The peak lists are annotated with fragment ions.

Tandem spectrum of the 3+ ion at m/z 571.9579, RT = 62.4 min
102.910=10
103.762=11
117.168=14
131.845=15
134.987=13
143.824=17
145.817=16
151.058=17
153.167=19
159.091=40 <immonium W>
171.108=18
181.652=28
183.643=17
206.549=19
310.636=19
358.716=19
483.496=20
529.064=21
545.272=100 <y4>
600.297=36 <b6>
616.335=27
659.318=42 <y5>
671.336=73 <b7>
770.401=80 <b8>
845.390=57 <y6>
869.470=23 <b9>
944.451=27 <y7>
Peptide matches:
- KDGLADAVVWNPWDK - 0.90
Modified residues: none; Elemental formula: C79H116N20O23; Theoretical neutral mass: 1712.8522 Da; Mass error: -0.2 ppm; Bonds covered: 6 of 14; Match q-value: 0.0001; Measured neutral mass: 1712.852 Da; Stretches of unproven order: K1-D6, P12-K15

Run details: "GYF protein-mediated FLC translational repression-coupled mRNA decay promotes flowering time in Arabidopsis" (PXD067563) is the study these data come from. The sample derives from Arabidopsis thaliana. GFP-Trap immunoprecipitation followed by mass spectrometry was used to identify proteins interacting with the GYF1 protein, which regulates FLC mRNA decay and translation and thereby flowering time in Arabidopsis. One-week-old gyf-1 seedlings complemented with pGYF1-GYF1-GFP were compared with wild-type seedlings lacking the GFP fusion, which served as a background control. The sample: material: seedlings; time: 1 week old; genotype: wild type; treatment: GFP-Trap pull-down; extract: GFP-Trap immunoprecipitate, on-bead digest. The proteins were cleaved with trypsin. Tandem mass spectra were obtained on Orbitrap Eclipse by means of HCD fragmentation.